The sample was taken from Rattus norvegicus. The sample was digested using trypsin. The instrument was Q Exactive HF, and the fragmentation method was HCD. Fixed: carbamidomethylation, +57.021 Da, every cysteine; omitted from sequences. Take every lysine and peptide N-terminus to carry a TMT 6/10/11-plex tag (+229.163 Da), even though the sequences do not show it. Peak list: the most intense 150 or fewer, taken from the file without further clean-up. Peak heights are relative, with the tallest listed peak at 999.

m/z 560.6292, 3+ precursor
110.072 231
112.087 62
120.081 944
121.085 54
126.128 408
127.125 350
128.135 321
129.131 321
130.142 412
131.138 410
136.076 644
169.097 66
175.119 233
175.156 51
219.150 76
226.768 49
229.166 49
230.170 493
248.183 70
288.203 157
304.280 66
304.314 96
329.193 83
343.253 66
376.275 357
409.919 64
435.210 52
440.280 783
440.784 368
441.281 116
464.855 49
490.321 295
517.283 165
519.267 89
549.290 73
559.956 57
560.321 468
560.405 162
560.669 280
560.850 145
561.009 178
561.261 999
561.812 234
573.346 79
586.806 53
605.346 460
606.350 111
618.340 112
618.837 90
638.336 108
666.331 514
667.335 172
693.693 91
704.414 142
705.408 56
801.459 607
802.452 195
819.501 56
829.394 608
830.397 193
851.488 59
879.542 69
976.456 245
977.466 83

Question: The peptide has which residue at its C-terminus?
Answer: Lysine, written K.

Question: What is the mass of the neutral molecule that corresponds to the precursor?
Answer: 1678.866 Da; that is (m/z − 1.00728) times 3.

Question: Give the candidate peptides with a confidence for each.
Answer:
1. SDSFYFVDNK, 99%

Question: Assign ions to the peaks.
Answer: 120.081 imm(F), 136.076 imm(Y), 829.394 b5, 666.331 b4, 230.170 intact tag, 605.346 y3, 130.142 reporter ion, 131.138 reporter ion, 126.128 reporter ion, 376.275 y1, 127.125 reporter ion, 128.135 reporter ion, 129.131 reporter ion, 490.321 y2, 976.456 b6, 830.397 b5 M+1, 667.335 b4 M+1, 704.414 y4, 606.350 y3 M+1, 638.336 a4, 519.267 b3, 977.466 b6 M+1, 851.488 y5, 121.085 imm(F) M+1

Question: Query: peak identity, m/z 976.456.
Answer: The peak at m/z 976.456 is b6: the first 6 residues (SDSFYF), charge 1+.